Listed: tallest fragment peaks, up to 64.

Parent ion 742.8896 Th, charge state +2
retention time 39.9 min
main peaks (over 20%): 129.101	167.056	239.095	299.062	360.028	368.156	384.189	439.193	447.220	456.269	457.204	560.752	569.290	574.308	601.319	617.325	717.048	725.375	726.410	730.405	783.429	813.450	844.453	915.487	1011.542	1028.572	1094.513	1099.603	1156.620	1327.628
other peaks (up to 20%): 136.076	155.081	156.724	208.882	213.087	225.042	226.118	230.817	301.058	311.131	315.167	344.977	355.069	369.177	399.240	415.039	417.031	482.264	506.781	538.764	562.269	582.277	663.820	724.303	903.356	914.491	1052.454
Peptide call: EAQGALANIAVDKAN
Estimated confidence: 0.99
Mods: none
Calculated monoisotopic mass: 1483.7631 Da
Precursor error: +1.1 ppm
Share of listed intensity explained: 30%
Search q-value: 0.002
Protein's organism: Homo sapiens
Observed mass: 1483.765 Da
Stretches of unproven order: E1-Q3, A10-V11, D12-N15
Fragment assignments: 447.22 (y4), 617.33 (y6), 730.41 (y7), 844.45 (y8), 915.49 (y9), 1028.57 (y10), 1099.60 (y11), 1156.62 (y12), 457.20 (b5), 315.17 (y3-NH3), 1011.54 (y10-NH3), 311.13 (b3-H2O), 368.16 (b4-H2O), 439.19 (b5-H2O)

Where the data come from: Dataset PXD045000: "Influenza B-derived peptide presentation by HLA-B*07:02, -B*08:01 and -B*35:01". Sample origin: Homo sapiens. Sample conditions: strain: C1R.B*07:02; material: B-lymphoblastoid cells; genotype: transfected with HLA-B*07:02; treatment: uninfected; extract: HLA class I peptides immunopurified with W6/32 antibody; fraction: pool 4. The peptides were analyzed without enzymatic digestion. Instrument used: Q Exactive.